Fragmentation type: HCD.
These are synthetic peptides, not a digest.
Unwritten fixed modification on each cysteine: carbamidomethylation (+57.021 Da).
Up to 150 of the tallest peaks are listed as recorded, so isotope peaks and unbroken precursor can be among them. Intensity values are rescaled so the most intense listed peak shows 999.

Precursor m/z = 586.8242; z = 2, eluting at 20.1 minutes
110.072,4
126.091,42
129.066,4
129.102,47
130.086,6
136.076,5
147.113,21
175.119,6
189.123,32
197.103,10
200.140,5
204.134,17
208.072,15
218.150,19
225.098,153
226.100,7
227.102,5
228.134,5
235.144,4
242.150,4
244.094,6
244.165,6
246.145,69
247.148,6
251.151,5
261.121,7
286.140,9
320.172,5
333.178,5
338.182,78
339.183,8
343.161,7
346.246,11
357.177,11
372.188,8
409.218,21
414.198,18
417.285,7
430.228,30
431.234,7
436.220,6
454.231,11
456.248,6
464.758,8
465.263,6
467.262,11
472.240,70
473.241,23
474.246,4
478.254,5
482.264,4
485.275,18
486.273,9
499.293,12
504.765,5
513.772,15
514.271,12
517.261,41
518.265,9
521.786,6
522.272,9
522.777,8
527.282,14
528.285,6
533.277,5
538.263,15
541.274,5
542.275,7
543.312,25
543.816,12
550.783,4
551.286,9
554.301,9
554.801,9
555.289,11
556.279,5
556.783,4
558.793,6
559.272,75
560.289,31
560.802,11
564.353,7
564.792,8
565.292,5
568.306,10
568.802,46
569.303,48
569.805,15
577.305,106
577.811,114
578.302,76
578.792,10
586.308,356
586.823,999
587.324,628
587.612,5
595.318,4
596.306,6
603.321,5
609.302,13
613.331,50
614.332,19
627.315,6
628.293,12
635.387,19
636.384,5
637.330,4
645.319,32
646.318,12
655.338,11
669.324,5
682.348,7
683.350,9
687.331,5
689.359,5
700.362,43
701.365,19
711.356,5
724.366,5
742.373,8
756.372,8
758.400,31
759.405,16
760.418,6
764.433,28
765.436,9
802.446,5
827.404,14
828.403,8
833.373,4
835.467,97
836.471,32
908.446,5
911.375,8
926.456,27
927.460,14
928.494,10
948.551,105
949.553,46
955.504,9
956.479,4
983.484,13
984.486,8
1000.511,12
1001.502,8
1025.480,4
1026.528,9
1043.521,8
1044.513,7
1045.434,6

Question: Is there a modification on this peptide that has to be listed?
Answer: Modifications to report: none.

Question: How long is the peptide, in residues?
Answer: Residues: 11.

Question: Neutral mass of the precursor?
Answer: The calculation (m/z − 1.00728) × 2 returns 1171.634 Da.

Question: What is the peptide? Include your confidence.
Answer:
- SHLAEAFAKAK - 99%

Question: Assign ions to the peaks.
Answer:
  110.072 imm. H
  129.102 y1-18
  130.086 y1-17
  147.113 y1
  197.103 a2
  200.140 y2-18
  218.150 y2
  225.098 b2
  226.100 b2+i
  320.172 b3-18
  338.182 b3
  339.183 b3+i
  346.246 y3
  409.218 b4
  417.285 y4
  478.254 b9^2
  504.765 b10-18^2
  513.772 b10^2
  514.271 b10^2+i
  538.263 b5
  543.312 y10^2
  543.816 y10^2+i
  564.353 y5
  577.811 prec-18^2
  586.823 prec^2
  587.324 prec^2+i
  609.302 b6
  635.387 y6
  756.372 b7
  764.433 y7
  765.436 y7+i
  827.404 b8
  828.403 b8+i
  835.467 y8
  836.471 y8+i
  948.551 y9
  949.553 y9+i
  955.504 b9
  1026.528 b10

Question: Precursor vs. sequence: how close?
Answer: Using the theoretical m/z of 586.8248, one obtains an error of -0.9 ppm.